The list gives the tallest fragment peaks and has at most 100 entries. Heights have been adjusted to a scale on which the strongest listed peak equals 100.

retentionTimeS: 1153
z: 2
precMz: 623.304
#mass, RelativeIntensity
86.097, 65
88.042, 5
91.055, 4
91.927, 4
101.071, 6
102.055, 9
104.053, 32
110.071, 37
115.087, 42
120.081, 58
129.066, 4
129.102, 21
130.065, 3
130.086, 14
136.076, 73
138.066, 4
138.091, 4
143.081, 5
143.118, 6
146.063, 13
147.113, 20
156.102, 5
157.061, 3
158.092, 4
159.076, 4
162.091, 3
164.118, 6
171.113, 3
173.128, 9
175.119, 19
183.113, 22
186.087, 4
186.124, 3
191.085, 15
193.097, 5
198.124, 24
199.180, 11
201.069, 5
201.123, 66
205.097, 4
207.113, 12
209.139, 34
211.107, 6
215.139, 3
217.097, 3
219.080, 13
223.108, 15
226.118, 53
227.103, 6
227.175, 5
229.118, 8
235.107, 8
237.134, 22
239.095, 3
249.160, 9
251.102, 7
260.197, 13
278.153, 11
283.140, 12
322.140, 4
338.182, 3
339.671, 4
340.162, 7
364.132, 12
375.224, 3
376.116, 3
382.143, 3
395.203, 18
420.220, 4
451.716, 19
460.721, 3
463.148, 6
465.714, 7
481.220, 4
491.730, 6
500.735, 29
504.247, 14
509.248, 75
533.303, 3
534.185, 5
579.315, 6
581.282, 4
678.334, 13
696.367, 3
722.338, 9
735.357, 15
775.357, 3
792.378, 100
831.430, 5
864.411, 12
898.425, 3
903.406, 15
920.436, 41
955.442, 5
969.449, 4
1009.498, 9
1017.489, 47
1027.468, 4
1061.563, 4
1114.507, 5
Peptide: EVPQGGPWGYR [0.99]
Modified residues: none | Molecular formula: C57H80N16O16 | Matched intensity: 41% | Bond coverage: 9 of 10 | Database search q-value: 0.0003 | Measured neutral mass: 1244.593 Da | Stretches of unproven order: E1-V2
Peak identities: 101.071 (imm Q), 102.055 (a1), 136.076 (imm Y), 158.092 (y1-NH3), 175.119 (y1), 201.123 (a2), 211.107 (b2-H2O), 229.118 (b2), 283.140 (internal PQG), 338.182 (y2), 339.671 (y5++), 340.162 (internal PQGG), 395.203 (y3), 460.721 (y8++), 500.735 (y9-NH3++), 509.248 (y9++), 581.282 (y4), 678.334 (y5), 735.357 (y6), 775.357 (y7-NH3), 792.378 (y7), 903.406 (y8-NH3), 920.436 (y8), 1017.489 (y9)
Apparently also in the isolation window: MSYAASMEDIK/2 at m/z 623.28, with 147.113 (y1), 219.080 (b2), 260.197 (y2), 375.224 (y3), 382.143 (b3), 722.338 (y6), 864.411 (y8), 1027.468 (y9), 1114.507 (y10)

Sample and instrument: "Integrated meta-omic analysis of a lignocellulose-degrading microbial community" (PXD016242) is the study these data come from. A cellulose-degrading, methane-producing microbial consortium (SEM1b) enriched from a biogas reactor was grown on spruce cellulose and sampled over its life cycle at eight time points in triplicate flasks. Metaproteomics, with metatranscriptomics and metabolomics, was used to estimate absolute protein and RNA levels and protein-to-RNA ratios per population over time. Conditions of this sample: organism: SEM1b microbial consortium (Ruminiclostridium thermocellum, Coprothermobacter proteolyticus, Methanothermobacter thermautotrophicus and others); material: cells from culture; medium: spruce cellulose medium; time: 13 h. Proteins were proteolysed with trypsin. Spectra were acquired by HCD fragmentation; the instrument was Q Exactive.